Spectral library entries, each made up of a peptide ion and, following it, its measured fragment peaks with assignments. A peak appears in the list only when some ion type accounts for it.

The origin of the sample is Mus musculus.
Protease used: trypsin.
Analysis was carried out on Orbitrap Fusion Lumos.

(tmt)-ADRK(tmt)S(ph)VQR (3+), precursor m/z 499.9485
m=112.087 i=3 <R-NH3 immonium>
m=157.108 i=2 <y1-H2O>
m=175.119 i=7 <y1>
m=230.170 i=4 <tag ion>
m=402.246 i=1 <y3>
m=416.234 i=7 <b2>
m=465.300 i=1 <b4++>
m=467.289 i=100 <precursor-H3PO4+++>
m=471.267 i=2 <y4-H3PO4>
m=492.817 i=5 <y6-H3PO4++>
m=493.946 i=1 <precursor-H2O+++>
m=494.273 i=1 <precursor-NH3+++>
m=549.345 i=1 <b6-H3PO4++>
Certainty: 0.99

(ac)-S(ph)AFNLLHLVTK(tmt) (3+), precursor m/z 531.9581
m=110.071 i=37 <H immonium>
m=120.081 i=38 <F immonium>
m=183.076 i=64 <b2-H3PO4>
m=230.170 i=46 <tag ion>
m=364.234 i=12 <int(LLH)>
m=376.276 i=42 <y1>
m=413.771 i=34 <y5++>
m=444.188 i=22 <b4-H3PO4>
m=477.323 i=88 <y2>
m=557.272 i=32 <b5-H3PO4>
m=576.392 i=100 <y3>
m=583.877 i=15 <y8++>
m=657.410 i=13 <y9++>
m=689.475 i=67 <y4>
m=826.534 i=26 <y5>
Certainty: 0.99

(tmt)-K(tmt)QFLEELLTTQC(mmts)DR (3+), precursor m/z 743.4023
m=158.092 i=6 <y1-NH3>
m=175.119 i=51 <y1>
m=230.114 i=5 <int(TQ)>
m=230.170 i=25 <tag ion>
m=273.119 i=4 <y2-NH3>
m=294.218 i=10 <b1++>
m=358.247 i=24 <b2++>
m=422.117 i=6 <y3-NH3>
m=431.782 i=39 <b3++>
m=439.143 i=5 <y3>
m=488.324 i=26 <b4++>
m=552.845 i=48 <b5++>
m=567.202 i=8 <y4>
m=587.429 i=7 <b1>
m=617.366 i=100 <b6++>
m=668.250 i=16 <y5>
m=673.909 i=57 <b7++>
m=715.487 i=4 <b2>
m=730.451 i=23 <b8++>
m=730.952 i=29 <b8++ M+1>
m=737.397 i=6 <precursor-H2O+++>
m=737.730 i=25 <precursor-NH3+++>
m=769.297 i=40 <y6>
m=771.969 i=10 <b9-H2O++>
m=772.471 i=13 <b9-H2O++ M+1>
m=780.975 i=7 <b9++>
m=781.476 i=9 <b9++ M+1>
m=822.494 i=4 <b10-H2O++>
m=822.994 i=6 <b10-H2O++ M+1>
m=862.556 i=6 <b3>
m=882.381 i=34 <y7>
m=975.640 i=4 <b4>
m=995.465 i=20 <y8>
m=1104.682 i=4 <b5>
m=1124.508 i=16 <y9>
m=1233.724 i=7 <b6>
m=1253.550 i=16 <y10>
m=1366.633 i=7 <y11>
m=1367.637 i=9 <y11 M+1>
m=1513.703 i=5 <y12>
m=1514.705 i=5 <y12 M+1>
Certainty: 0.99